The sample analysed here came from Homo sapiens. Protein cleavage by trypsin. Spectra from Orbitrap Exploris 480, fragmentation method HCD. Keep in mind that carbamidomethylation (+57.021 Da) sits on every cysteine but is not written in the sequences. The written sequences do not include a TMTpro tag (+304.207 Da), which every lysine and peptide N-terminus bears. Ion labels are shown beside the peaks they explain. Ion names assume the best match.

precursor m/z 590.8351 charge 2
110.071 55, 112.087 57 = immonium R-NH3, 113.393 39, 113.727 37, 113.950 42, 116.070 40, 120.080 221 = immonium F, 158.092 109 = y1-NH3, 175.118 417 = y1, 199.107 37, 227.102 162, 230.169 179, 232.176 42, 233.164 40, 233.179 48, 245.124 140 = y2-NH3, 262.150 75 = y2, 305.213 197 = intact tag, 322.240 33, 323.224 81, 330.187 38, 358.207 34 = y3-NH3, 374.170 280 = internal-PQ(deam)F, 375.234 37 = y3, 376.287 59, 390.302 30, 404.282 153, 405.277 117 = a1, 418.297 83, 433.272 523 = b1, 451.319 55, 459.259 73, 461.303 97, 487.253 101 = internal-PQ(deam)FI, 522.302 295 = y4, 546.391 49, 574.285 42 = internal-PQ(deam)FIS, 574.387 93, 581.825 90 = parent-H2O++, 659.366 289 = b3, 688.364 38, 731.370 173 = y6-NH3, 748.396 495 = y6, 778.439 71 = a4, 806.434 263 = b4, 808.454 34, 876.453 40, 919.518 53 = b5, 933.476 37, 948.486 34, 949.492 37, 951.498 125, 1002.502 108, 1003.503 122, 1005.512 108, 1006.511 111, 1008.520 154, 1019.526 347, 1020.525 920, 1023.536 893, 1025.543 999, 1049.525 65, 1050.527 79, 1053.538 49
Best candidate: QPQ(deam)FISR, probability 95%
Formula: C47[13C]7H86N12[15N]2O15; Error: -1.4 ppm; Share of listed intensity explained: 41%; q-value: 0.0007; Neutral mass: 1179.656 Da